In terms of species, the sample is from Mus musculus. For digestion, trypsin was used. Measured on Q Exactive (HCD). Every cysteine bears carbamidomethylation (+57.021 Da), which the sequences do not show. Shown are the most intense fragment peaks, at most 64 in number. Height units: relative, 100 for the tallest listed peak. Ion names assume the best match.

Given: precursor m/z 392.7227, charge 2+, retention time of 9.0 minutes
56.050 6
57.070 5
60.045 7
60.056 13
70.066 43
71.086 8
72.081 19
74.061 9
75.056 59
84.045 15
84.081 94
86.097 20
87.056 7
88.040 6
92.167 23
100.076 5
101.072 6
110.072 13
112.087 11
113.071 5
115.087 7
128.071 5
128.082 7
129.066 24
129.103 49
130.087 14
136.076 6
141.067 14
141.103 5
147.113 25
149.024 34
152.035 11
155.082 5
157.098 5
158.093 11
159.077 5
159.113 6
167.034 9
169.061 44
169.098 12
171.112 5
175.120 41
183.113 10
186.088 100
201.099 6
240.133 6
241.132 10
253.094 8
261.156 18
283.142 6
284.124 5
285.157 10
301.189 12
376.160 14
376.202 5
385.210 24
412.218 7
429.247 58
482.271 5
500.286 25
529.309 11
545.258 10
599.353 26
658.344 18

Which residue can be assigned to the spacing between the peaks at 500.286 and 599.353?
Spacing 99.067 -> valine (V), residue mass 99.068.

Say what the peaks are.
186.088,b2
84.081,Imm-K-NH3
429.247,y4
129.103,y1-H2O
169.061,b2-NH3
70.066,Imm-P
599.353,y6
147.113,y1
500.286,y5
72.081,Imm-V
261.156,y2
84.045,Imm-Q-NH3
130.087,y1-NH3
158.093,a2
285.157,b3
87.056,Imm-N
412.218,y4-NH3
283.142,internal-PAN
101.072,Imm-Q
240.133,internal-APA

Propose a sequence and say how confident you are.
{"GQVAPANK": "very high"}

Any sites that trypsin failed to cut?
No site was missed.

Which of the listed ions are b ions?
b2 and b3.

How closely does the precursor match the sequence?
The deviation from the calculated m/z of 392.7192 is +8.8 ppm.